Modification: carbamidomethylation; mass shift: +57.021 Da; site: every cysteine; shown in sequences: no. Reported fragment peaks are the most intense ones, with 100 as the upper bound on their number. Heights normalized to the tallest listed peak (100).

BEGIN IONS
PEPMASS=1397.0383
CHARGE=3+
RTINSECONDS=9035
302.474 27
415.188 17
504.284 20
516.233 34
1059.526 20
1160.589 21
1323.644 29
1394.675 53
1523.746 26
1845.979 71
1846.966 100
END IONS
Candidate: TDDAIIYTYTDEAPALATASFLPIIQAYTGQAGIEVETR (prob. 60%)
Precursor neutral mass: 4188.093 Da
Marked peaks:
- y4, 504.284
- b5, 516.233
- y10, 1059.526
- y11, 1160.589
- y12, 1323.644
- y13, 1394.675
- y17, 1845.979

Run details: Organism: Microbacterium sp. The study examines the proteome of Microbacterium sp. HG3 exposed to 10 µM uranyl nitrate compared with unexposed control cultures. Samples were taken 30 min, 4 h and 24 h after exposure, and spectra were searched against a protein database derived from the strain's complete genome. Sample details: strain: HG3. The enzyme used for digestion was trypsin. Mass spectrometer used: Q Exactive HF.